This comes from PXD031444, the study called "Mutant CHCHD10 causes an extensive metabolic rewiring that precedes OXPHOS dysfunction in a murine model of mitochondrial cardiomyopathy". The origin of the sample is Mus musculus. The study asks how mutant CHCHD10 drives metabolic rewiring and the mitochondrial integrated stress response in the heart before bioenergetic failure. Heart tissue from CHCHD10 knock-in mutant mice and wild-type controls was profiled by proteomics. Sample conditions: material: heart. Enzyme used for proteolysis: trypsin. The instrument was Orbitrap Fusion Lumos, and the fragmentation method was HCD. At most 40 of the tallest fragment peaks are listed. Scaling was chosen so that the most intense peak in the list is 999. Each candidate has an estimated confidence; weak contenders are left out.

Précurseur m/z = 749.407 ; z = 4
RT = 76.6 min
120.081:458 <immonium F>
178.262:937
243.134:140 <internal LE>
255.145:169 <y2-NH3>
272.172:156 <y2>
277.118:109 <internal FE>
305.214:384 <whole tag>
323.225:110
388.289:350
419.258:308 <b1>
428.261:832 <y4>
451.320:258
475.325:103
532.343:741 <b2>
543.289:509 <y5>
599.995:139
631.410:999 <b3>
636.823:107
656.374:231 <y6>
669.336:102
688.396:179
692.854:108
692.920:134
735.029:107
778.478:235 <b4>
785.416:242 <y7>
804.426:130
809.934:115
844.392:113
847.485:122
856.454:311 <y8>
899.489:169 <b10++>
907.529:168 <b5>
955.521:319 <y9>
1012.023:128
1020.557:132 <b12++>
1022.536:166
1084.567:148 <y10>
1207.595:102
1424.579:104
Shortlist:
1. [TMTpro]-NLVFEDNDNK[TMTpro]LEVAELN[Deamidated]GVPR (very high, 99%)
Elemental formula: C119[13C]14H214N30[15N]4O43; Calculated mass: 2993.5955 Da; Explained intensity: 65%; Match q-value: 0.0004; Protein: Plakophilin-2 (Pkp2, Q9CQ73); Taxon: Mus musculus; Measured neutral mass: 2993.599 Da; Residues whose order the peaks leave open: D6-K10, G18-V19, P20-R21